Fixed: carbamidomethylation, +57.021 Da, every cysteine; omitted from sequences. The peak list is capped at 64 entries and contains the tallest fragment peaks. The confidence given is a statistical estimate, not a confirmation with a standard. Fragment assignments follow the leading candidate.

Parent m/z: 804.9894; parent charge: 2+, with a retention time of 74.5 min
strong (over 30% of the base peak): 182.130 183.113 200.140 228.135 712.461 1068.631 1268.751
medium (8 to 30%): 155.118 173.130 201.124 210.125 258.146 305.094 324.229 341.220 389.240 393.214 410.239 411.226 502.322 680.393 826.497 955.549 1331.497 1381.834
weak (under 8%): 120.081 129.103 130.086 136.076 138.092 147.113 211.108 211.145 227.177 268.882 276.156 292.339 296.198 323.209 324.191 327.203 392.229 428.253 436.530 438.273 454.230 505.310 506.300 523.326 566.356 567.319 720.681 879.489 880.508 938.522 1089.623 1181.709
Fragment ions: y1+ = 147.113, y2+ = 276.156, y3+ = 389.240, y4+ = 502.322, y6+ = 712.461, y7+ = 826.497, y8+ = 955.549, y9+ = 1068.631, y10+ = 1181.709, y11+ = 1268.751, y12+ = 1381.834, b2+ = 228.135, b3+ = 341.220, b4+ = 428.253, y1-H2O+ = 129.103, y1-NH3+ = 130.086, y2-H2O+ = 258.146, y8-NH3+ = 938.522, b2-H2O+ = 210.125, b2-NH3+ = 211.108, b3-H2O+ = 323.209, b3-NH3+ = 324.191, b4-H2O+ = 410.239, b4-NH3+ = 411.226, b5-H2O+ = 523.326, b8-H2O+ = 879.489, b10-H2O+ = 1089.623, a2+ = 200.140, internal-LS-CO = 173.130, internal-LS-H2O = 183.113, internal-LS = 201.124, internal-PL = 211.145, internal-IL = 227.177, internal-PLL = 324.229, internal-NPLL = 438.273, internal-LENP = 454.230, internal-PLLLE = 566.356
Likeliest peptide: QVLSILENPLLLEK
Confidence: confident
Modifications: none | Chemical formula: C74H129N17O22 | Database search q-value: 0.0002 | Source protein: Glutamate pyruvate transaminase (SMACR_06144, A0A8S8ZJI5) | Protein positions: 73-86 | Neutral mass: 1607.964 Da | Residues whose order the peaks leave open: Q1-V2, P9-L10

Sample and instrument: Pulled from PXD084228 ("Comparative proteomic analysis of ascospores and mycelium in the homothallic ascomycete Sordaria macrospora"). Species of origin: Sordaria macrospora. The sample: genotype: wild type; medium: SWG medium. Proteolysis was carried out with trypsin. Spectra from Q Exactive HF, fragmentation method HCD.